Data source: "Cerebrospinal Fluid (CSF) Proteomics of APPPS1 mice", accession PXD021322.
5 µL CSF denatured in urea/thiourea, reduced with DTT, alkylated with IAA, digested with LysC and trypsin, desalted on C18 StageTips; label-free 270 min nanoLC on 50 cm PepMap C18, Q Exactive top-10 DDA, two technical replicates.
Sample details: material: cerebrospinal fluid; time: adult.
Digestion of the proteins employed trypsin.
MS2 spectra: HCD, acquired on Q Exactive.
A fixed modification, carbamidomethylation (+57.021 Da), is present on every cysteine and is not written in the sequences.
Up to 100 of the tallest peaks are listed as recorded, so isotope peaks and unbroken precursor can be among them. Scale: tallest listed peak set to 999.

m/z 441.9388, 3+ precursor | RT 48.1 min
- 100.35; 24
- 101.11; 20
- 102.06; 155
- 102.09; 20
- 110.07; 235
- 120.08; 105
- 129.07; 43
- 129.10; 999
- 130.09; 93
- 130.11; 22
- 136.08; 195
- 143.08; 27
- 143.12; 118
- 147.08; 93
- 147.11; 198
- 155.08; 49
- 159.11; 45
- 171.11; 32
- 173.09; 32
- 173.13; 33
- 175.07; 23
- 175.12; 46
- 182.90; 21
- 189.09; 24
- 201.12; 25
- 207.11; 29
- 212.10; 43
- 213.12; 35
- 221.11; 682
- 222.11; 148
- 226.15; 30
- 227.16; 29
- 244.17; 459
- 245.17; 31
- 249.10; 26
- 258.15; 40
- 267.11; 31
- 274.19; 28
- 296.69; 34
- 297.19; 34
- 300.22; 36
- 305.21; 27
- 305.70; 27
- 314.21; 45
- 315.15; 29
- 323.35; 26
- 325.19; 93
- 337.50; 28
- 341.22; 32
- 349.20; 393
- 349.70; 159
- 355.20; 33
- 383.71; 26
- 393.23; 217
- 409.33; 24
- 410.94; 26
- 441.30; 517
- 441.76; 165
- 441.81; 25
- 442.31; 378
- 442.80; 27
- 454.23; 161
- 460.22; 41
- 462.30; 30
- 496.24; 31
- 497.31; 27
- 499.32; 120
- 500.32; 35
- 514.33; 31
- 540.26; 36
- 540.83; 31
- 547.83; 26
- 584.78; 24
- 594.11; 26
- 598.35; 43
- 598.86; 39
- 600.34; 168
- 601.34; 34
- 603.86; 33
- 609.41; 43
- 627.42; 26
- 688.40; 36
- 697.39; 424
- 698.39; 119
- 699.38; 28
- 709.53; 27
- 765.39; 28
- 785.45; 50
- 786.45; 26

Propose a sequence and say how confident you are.
1. KTGVKLPGGLEPK (confidence 0.99)

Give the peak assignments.
101.11 is a1; 102.06 is imm. E; 129.10 is y1-H2O; 130.09 is y1-NH3; 130.11 is y1-H2O 13C; 147.11 is y1; 212.10 is int(PGG); 213.12 is b2-NH3; 226.15 is y2-H2O; 244.17 is y2; 245.17 is y2 13C; 258.15 is int(TGV); 305.21 is b6-H2O++; 305.70 is b6-NH3++; 314.21 is b6++; 325.19 is int(LPGG); 349.20 is y7++; 349.70 is y7++ 13C; 355.20 is y3-H2O; 454.23 is int(PGGLE); 497.31 is b5-NH3; 514.33 is b5; 540.83 is b11++; 547.83 is y11++; 598.35 is y12++; 598.86 is y12++ 13C; 600.34 is y6; 601.34 is y6 13C; 609.41 is b6-H2O; 627.42 is b6; 697.39 is y7; 698.39 is y7 13C